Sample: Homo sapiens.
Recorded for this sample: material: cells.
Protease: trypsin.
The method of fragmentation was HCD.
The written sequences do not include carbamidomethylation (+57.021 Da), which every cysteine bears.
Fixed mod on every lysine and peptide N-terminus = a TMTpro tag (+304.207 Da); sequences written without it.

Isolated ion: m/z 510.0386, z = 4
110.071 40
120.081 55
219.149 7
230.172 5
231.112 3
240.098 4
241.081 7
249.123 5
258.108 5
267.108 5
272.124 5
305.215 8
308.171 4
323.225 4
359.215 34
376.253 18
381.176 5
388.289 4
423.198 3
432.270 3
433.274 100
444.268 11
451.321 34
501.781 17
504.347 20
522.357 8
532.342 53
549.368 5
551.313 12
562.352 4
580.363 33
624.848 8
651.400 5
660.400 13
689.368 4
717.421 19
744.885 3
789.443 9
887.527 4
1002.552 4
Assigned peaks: 451.32 y1 +K | 580.36 y2 +E | 717.42 y3 +H | 359.22 y3²⁺ | 887.53 y5 +GL | 444.27 y5²⁺ | 1002.55 y6 +D | 501.78 y6²⁺ | 551.31 y7²⁺ +V | 624.85 y8²⁺ +F | 689.37 y9²⁺ +E | 376.25 b1 +A | 433.27 b2 +G | 532.34 b3 +V | 660.40 b4 +Q | 789.44 b5 +E | 562.35 y2-H2O | 744.89 y10-NH3²⁺ | 504.35 a3 | 240.10 internal-QE-H2O | 258.11 internal-QE | 267.11 internal-HE | 272.12 internal-VDG | 308.17 internal-GLH | 423.20 internal-DGLH | 110.07 imm. H | 120.08 imm. F | 305.22 whole tag
Leading candidate: AGVQEFVDGLHEK, 99%
Modifications: only the fixed ones; Monoisotopic mass: 2036.1188 Da; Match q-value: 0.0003; Protein: Protein TASOR (TASOR, Q9UK61); Location: 1072-1084; Neutral mass: 2036.125 Da